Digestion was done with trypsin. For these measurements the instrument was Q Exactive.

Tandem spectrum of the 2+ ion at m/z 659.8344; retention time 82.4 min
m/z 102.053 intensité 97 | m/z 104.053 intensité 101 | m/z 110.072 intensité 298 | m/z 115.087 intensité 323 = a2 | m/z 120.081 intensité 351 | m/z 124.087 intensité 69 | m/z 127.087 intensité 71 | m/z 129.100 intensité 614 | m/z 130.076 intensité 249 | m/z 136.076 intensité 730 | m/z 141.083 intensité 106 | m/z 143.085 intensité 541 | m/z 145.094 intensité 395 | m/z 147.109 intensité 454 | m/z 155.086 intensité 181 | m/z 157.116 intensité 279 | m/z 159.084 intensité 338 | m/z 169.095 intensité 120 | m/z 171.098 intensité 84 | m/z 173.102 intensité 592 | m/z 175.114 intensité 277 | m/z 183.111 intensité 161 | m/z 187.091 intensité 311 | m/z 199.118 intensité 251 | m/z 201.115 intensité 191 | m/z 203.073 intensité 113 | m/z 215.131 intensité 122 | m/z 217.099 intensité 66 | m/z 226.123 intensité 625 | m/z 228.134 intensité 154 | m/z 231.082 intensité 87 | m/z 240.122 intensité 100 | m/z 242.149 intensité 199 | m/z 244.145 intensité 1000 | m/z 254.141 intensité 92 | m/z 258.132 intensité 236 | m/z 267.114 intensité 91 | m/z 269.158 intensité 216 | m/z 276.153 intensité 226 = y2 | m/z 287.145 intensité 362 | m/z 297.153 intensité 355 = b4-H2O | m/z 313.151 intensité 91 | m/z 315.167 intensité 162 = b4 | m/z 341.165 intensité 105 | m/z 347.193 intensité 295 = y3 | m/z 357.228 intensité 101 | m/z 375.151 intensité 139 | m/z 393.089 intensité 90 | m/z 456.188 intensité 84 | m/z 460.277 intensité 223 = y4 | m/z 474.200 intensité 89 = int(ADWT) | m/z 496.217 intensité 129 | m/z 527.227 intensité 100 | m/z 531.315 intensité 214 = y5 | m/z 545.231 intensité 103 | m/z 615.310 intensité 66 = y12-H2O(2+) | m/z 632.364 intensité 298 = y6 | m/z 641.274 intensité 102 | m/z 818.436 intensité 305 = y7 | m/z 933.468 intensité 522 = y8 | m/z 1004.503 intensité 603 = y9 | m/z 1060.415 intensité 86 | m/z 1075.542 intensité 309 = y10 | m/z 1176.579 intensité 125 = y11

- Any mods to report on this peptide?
  No, none.

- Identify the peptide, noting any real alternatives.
  1. AATAADWTALAEK, 99%

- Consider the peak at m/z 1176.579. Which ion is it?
  m/z: 1176.579 | Ion: y11 | Description: the last 11 residues (TAADWTALAEK), charge 1+

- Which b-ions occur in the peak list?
  b4.

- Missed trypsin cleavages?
  Missed cleavages: none.